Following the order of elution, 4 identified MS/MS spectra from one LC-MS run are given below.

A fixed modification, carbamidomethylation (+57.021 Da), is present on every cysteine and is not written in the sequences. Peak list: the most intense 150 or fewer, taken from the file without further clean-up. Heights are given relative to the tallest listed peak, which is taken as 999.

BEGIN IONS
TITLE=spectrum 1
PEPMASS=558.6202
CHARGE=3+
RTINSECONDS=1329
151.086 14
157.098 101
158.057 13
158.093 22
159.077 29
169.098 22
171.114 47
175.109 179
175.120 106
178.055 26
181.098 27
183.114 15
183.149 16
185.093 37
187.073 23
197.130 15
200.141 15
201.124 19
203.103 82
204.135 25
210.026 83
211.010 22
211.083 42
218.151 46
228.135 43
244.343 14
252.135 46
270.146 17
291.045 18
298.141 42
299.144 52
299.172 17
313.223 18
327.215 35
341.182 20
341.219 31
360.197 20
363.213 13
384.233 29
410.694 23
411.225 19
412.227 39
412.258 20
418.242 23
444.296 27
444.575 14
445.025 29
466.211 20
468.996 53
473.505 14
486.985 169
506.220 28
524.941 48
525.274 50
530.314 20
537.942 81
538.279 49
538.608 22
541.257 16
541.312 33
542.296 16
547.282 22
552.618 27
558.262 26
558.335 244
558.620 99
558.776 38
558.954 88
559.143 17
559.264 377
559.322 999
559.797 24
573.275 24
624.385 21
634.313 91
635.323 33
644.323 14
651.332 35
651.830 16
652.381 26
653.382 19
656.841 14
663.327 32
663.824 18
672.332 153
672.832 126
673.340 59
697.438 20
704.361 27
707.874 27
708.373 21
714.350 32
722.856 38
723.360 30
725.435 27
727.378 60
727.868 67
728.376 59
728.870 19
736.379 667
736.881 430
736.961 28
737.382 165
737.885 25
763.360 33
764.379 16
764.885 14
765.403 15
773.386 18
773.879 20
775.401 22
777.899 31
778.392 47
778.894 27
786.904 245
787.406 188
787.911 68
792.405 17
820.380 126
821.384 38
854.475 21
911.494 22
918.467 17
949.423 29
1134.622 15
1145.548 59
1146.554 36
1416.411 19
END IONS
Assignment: TTGLRPVEGESERDK (prob. 0.99)
Assignments: 736.379 is y13++, 736.881 is y13++ iso1, 786.904 is y14++, 787.406 is y14++ iso1, 175.109 is a2, 737.382 is y13++ iso2, 820.380 is y7, 558.620 is precursor+++, 634.313 is y5, 558.954 is precursor+++ iso1, 203.103 is b2, 787.911 is y14++ iso2, 727.868 is y13-NH3++, 727.378 is y13-H2O++, 728.376 is y13-NH3++ iso1, 1145.548 is y10, 525.274 is y14+++ iso1, 524.941 is y14+++, 778.392 is y14-NH3++, 171.114 is int GL, 821.384 is y7 iso1, 185.093 is b2-H2O, 1146.554 is y10 iso1, 651.332 is y11++, 327.215 is int GLR, 763.360 is y6, 777.899 is y14-H2O++, 949.423 is y8, 159.077 is int TG, 707.874 is y12++, 778.894 is y14-NH3++ iso1, 552.618 is precursor-H2O+++, 725.435 is b7, 737.885 is y13++ iso3, 573.275 is y10++, 410.694 is y7++, 187.073 is int EG, 418.242 is y3, 547.282 is y4, 911.494 is b9, 854.475 is b8, 708.373 is y12++ iso1, 466.211 is y8-H2O++, 697.438 is a7, 651.830 is y11++ iso1, 764.379 is b14++, 197.130 is int PV, 764.885 is b14++ iso1

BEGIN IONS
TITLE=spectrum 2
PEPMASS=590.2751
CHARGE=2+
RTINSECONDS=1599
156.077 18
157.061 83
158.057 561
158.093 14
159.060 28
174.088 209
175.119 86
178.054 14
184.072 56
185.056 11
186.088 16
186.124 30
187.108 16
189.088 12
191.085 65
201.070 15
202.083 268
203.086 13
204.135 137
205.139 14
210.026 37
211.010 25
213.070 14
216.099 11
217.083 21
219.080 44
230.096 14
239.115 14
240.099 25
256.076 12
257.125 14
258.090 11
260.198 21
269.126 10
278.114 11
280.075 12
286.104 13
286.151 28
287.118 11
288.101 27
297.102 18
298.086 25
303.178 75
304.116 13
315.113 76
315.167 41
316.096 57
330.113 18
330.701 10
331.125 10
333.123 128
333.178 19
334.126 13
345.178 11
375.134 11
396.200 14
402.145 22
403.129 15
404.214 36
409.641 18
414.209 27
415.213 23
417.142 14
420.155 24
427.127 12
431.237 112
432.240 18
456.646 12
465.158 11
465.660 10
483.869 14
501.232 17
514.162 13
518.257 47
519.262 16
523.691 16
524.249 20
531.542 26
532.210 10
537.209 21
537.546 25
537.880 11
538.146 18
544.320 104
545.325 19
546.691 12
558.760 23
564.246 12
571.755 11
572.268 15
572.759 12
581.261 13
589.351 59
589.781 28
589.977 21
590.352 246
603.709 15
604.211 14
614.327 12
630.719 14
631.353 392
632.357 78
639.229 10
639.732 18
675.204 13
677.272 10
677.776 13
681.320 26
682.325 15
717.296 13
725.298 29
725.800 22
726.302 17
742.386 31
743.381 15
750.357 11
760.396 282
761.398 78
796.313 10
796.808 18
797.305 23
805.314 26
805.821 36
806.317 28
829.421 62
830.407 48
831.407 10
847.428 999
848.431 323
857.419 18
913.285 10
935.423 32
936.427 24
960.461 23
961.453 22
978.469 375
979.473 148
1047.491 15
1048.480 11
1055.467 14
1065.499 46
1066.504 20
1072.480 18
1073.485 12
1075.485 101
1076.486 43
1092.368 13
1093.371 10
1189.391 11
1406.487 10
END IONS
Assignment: NSMSESLQQR (prob. 0.99)
Assignments: 847.428 is y7, 631.353 is y5, 978.469 is y8, 848.431 is y7 iso1, 760.396 is y6, 202.083 is b2, 174.088 is a2, 979.473 is y8 iso1, 333.123 is b3, 431.237 is y3, 544.320 is y4, 175.119 is y1, 761.398 is y6 iso1, 632.357 is y5 iso1, 315.113 is b3-H2O, 303.178 is y2, 191.085 is int SM-CO, 829.421 is y7-H2O, 316.096 is b3-NH3, 184.072 is b2-H2O, 830.407 is y7-NH3, 1065.499 is y9, 219.080 is int SM, 742.386 is y6-H2O, 286.151 is y2-NH3, 414.209 is y3-NH3, 420.155 is b4, 960.461 is y8-H2O, 402.145 is b4-H2O, 217.083 is int SE, 524.249 is y9-H2O++, 1066.504 is y9 iso1, 545.325 is y4 iso1, 432.240 is y3 iso1, 1047.491 is y9-H2O, 201.070 is int SM-H2O, 403.129 is b4-NH3, 257.125 is int QQ, 158.093 is y1-NH3, 286.104 is int SES-H2O, 203.086 is b2 iso1, 334.126 is b3 iso1, 304.116 is int SES, 189.088 is int SE-CO, 614.327 is y5-NH3, 1048.480 is y9-NH3, 185.056 is b2-NH3, 831.407 is y7-NH3 iso1

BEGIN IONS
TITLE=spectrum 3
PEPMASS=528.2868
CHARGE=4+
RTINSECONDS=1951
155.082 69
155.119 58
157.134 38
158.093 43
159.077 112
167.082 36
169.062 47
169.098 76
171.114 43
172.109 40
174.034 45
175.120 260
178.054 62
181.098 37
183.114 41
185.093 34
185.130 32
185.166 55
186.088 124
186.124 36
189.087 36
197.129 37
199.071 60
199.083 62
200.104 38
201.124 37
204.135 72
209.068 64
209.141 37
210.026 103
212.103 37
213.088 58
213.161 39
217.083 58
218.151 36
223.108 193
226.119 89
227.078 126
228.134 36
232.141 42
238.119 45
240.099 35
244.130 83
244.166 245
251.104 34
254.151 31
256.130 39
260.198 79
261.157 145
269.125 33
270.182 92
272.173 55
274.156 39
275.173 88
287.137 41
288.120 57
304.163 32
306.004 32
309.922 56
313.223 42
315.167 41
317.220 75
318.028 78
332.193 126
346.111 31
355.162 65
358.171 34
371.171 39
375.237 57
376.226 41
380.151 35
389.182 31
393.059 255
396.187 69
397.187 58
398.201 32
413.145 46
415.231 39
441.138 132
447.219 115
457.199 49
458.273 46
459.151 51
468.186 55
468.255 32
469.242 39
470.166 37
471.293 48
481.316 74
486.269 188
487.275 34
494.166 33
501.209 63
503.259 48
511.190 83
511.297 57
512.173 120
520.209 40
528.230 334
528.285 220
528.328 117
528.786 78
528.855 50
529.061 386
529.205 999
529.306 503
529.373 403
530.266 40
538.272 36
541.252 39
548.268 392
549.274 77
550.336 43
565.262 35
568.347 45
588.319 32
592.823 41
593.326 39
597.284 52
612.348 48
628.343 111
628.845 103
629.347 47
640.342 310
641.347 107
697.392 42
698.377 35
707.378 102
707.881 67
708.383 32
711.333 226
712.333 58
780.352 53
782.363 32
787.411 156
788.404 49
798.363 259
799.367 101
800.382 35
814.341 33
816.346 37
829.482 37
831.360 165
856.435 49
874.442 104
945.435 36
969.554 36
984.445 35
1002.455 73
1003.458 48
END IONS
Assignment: KLAPASESAANTQDRVPVGAK (prob. 0.90)
Assignments: 528.285 is precursor++++, 628.343 is y12++, 628.845 is y12++ iso1, 707.378 is y14++, 275.173 is y3, 481.316 is b5, 707.881 is y14++ iso1, 471.293 is y5, 629.347 is y12++ iso2, 568.347 is b6, 550.336 is b6-H2O, 313.223 is b3, 697.392 is b7, 592.823 is y11++, 593.326 is y11++ iso1, 197.129 is b4-NH3++, 201.124 is y2-NH3, 218.151 is y2, 969.554 is y9, 698.377 is y14-H2O++, 708.383 is y14++ iso2
Likely also present: KTGQAPGFSYTDANK (3+, m/z 528.93): 261.157 is y2, 332.193 is y3, 415.231 is b4, 447.219 is y4, 486.269 is b5, 548.268 is y5, 640.342 is b7, 711.333 is y6, 787.411 is b8, 798.363 is y7, 874.442 is b9, 945.435 is y8, 1002.455 is y9

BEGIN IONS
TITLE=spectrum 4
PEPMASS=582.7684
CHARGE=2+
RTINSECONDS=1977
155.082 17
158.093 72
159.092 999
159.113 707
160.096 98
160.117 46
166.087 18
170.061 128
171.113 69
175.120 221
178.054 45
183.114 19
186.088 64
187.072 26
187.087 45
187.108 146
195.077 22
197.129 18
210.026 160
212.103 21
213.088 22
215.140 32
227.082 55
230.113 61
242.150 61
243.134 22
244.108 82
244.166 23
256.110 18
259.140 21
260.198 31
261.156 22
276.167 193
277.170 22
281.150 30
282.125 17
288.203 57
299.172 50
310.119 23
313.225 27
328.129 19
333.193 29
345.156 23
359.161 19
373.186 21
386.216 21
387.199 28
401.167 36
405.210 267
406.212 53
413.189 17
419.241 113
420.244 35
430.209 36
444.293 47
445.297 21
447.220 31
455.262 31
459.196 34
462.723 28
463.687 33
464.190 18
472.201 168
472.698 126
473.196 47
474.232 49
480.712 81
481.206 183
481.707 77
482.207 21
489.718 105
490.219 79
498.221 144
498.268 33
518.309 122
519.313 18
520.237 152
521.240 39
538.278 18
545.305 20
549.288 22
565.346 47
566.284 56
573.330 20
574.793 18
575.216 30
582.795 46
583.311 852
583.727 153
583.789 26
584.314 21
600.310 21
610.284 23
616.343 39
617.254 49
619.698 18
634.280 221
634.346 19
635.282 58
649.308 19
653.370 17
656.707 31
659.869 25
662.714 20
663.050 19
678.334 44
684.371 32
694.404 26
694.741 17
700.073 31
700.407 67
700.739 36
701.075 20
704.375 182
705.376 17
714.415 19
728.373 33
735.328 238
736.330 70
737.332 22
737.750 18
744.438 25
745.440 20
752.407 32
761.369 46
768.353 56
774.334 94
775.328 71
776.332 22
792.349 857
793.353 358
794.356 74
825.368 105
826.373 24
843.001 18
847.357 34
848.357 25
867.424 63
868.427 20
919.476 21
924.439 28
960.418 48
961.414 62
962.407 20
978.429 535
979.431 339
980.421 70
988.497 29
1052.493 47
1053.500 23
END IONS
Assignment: SVWGTNDETR (prob. 0.99)
Assignments: 159.092 is immonium W, 792.349 is y7, 159.113 is a2, 978.429 is y8, 793.353 is y7 iso1, 979.431 is y8 iso1, 405.210 is y3, 735.328 is y6, 634.280 is y5, 175.120 is y1, 276.167 is y2, 481.206 is y8-NH3++, 520.237 is y4, 187.108 is b2, 489.718 is y8++, 160.096 is immonium W iso1, 774.334 is y7-H2O, 244.108 is int WG, 480.712 is y8-H2O++, 490.219 is y8++ iso1, 481.707 is y8-NH3++ iso1, 794.356 is y7 iso2, 158.093 is y1-NH3, 736.330 is y6 iso1, 635.282 is y5 iso1, 406.212 is y3 iso1, 617.254 is y5-NH3, 960.418 is y8-H2O, 160.117 is a2 iso1, 521.240 is y4 iso1, 430.209 is b4, 459.196 is int WGTN, 387.199 is y3-H2O, 345.156 is int WGT, 737.332 is y6 iso2, 277.170 is y2 iso1, 259.140 is y2-NH3, 482.207 is y8-NH3++ iso2, 373.186 is b3, 359.161 is y6-H2O++
Likely also present: LGAVM[+15.9949]ESSDLK (2+, m/z 583.29): 171.113 is b2, 242.150 is b3, 260.198 is y2, 549.288 is y5, 678.334 is y6, 825.368 is y7, 924.439 is y8, 1052.493 is y10

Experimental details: The sample under study is from Chlamydomonas reinhardtii. Proteolysis: trypsin. Which instrument? Orbitrap Exploris 480.